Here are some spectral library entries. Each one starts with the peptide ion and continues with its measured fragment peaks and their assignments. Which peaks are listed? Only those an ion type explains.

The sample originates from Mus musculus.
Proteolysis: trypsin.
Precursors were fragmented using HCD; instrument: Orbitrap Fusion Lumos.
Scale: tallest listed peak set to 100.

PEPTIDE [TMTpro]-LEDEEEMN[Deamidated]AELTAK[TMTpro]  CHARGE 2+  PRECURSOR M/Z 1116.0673
#1 m=305.215 h=53 "whole tag"
#2 m=390.304 h=29 "a1"
#3 m=418.298 h=90 "b1"
#4 m=451.320 h=100 "y1"
#5 m=522.358 h=70 "y2"
#6 m=547.339 h=30 "b2"
#7 m=623.405 h=49 "y3"
#8 m=662.369 h=84 "b3"
#9 m=736.489 h=64 "y4"
#10 m=791.410 h=56 "b4"
#11 m=920.451 h=41 "b5"
#12 m=936.568 h=34 "y6"
#13 m=1049.493 h=57 "b6"
#14 m=1295.563 h=46 "b8"
#15 m=1296.566 h=46 "b8 isotope"
#16 m=1495.642 h=20 "b10"
#17 m=1496.652 h=33 "b10 isotope"
#18 m=1813.830 h=17 "y13"
Chance of being right: 0.98

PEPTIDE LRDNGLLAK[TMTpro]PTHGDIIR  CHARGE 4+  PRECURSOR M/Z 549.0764
#1 m=110.071 h=28 "imm H"
#2 m=171.113 h=7 "internal-GL"
#3 m=175.119 h=20 "y1"
#4 m=253.166 h=6 "b2-NH3"
#5 m=288.203 h=6 "y2"
#6 m=305.215 h=50 "whole tag"
#7 m=335.188 h=4 "b6++"
#8 m=355.701 h=42 "y6++"
#9 m=401.287 h=26 "y3"
#10 m=406.224 h=9 "y7++"
#11 m=447.603 h=6 "y9+++"
#12 m=454.751 h=21 "y8++"
#13 m=504.347 h=18 "internal-AK[TMTpro]"
#14 m=508.216 h=4 "internal-PTHGD"
#15 m=516.315 h=10 "y4"
#16 m=544.572 h=5 "precursor-H2O++++"
#17 m=544.824 h=7 "precursor-NH3++++"
#18 m=556.284 h=46 "b5"
#19 m=573.336 h=62 "y5"
#20 m=598.340 h=6 "b14+++"
#21 m=617.431 h=11 "internal-LAK[TMTpro]"
#22 m=641.374 h=15 "a6"
#23 m=643.400 h=100 "b9++"
#24 m=669.369 h=71 "b6"
#25 m=670.902 h=13 "y9++"
#26 m=706.421 h=20 "y10++"
#27 m=710.396 h=42 "y6"
#28 m=733.446 h=9 "b11-H2O++"
#29 m=742.449 h=12 "b11++"
#30 m=754.458 h=12 "a7"
#31 m=762.964 h=7 "y11++"
#32 m=782.453 h=33 "b7"
#33 m=811.443 h=21 "y7"
#34 m=825.497 h=6 "a8"
#35 m=853.492 h=14 "b8"
#36 m=890.484 h=7 "y8-H2O"
#37 m=908.496 h=84 "y8"
Chance of being right: 0.99

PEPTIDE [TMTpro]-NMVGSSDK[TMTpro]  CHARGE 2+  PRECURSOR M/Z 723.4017
#1 m=305.215 h=66 "whole tag"
#2 m=419.258 h=84 "b1"
#3 m=451.321 h=88 "y1"
#4 m=522.306 h=24 "a2"
#5 m=549.319 h=12 "y2-NH3"
#6 m=550.299 h=100 "b2"
#7 m=566.349 h=24 "y2"
#8 m=649.368 h=83 "b3"
#9 m=653.382 h=32 "y3"
#10 m=706.386 h=23 "b4"
#11 m=714.402 h=15 "precursor-H2O++"
#12 m=714.884 h=20 "precursor-NH3++"
#13 m=740.405 h=12 "y4"
#14 m=793.425 h=19 "b5"
#15 m=797.433 h=96 "y5"
#16 m=896.508 h=27 "y6"
#17 m=995.484 h=57 "b7"
#18 m=1027.545 h=26 "y7"
Chance of being right: 0.99

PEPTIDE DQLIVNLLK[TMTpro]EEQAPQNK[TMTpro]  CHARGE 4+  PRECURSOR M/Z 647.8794
#1 m=101.071 h=6 "imm Q"
#2 m=198.124 h=7 "internal-PQ-CO"
#3 m=199.181 h=5 "internal-LI-CO"
#4 m=200.140 h=4 "internal-NL-CO"
#5 m=214.118 h=6 "internal-VN"
#6 m=226.083 h=8 "b2-H2O"
#7 m=226.119 h=21 "internal-PQ"
#8 m=227.067 h=12 "b2-NH3"
#9 m=227.176 h=6 "internal-LI"
#10 m=228.135 h=4 "internal-NL"
#11 m=240.099 h=5 "internal-EQ-H2O"
#12 m=244.093 h=100 "b2"
#13 m=258.109 h=4 "internal-EQ"
#14 m=305.215 h=19 "whole tag"
#15 m=327.203 h=10 "internal-IVN"
#16 m=347.214 h=5 "y3++"
#17 m=357.177 h=60 "b3"
#18 m=387.228 h=20 "y4-NH3++"
#19 m=395.741 h=70 "y4++"
#20 m=431.259 h=6 "y5++"
#21 m=440.288 h=5 "internal-LIVN"
#22 m=451.321 h=37 "y1"
#23 m=470.262 h=19 "b4"
#24 m=546.392 h=8 "internal-LK[TMTpro]"
#25 m=548.336 h=7 "y2-NH3"
#26 m=562.354 h=10 "internal-K[TMTpro]E"
#27 m=565.364 h=62 "y2"
#28 m=569.330 h=4 "b5"
#29 m=675.440 h=5 "internal-LK[TMTpro]E"
#30 m=676.395 h=18 "y3-NH3"
#31 m=691.397 h=8 "internal-K[TMTpro]EE"
#32 m=693.422 h=15 "y3"
#33 m=773.448 h=5 "y4-NH3"
#34 m=773.523 h=8 "internal-NLLK[TMTpro]"
#35 m=790.476 h=67 "y4"
#36 m=796.461 h=6 "b7"
#37 m=804.475 h=5 "internal-LK[TMTpro]EE"
#38 m=819.455 h=10 "internal-K[TMTpro]EEQ"
#39 m=840.482 h=4 "y9++"
#40 m=861.513 h=7 "y5"
#41 m=1003.574 h=5 "b15-H2O++"
Chance of being right: 0.99

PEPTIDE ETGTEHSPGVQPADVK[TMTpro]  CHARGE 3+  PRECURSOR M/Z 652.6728
#1 m=101.071 h=9 "imm Q"
#2 m=110.071 h=6 "imm H"
#3 m=141.103 h=19 "internal-PA-CO"
#4 m=169.097 h=15 "internal-PA"
#5 m=185.092 h=8 "internal-SP"
#6 m=213.088 h=4 "b2-H2O"
#7 m=231.098 h=4 "b2"
#8 m=284.124 h=35 "internal-PAD"
#9 m=305.215 h=7 "whole tag"
#10 m=371.158 h=4 "b4-H2O"
#11 m=382.209 h=5 "internal-PGVQ"
#12 m=417.257 h=13 "y5++"
#13 m=451.321 h=100 "y1"
#14 m=550.389 h=42 "y2"
#15 m=637.258 h=11 "b6-H2O"
#16 m=655.268 h=11 "b6"
#17 m=665.417 h=57 "y3"
#18 m=714.307 h=4 "a7"
#19 m=724.291 h=25 "b7-H2O"
#20 m=736.452 h=31 "y4"
#21 m=742.302 h=29 "b7"
#22 m=833.506 h=60 "y5"
#23 m=878.366 h=31 "b9-H2O"
#24 m=896.375 h=14 "b9"
#25 m=967.446 h=5 "a10"
#26 m=977.430 h=16 "b10-H2O"
#27 m=995.446 h=28 "b10"
#28 m=1105.496 h=14 "b11-H2O"
#29 m=1123.503 h=25 "b11"
Chance of being right: 0.99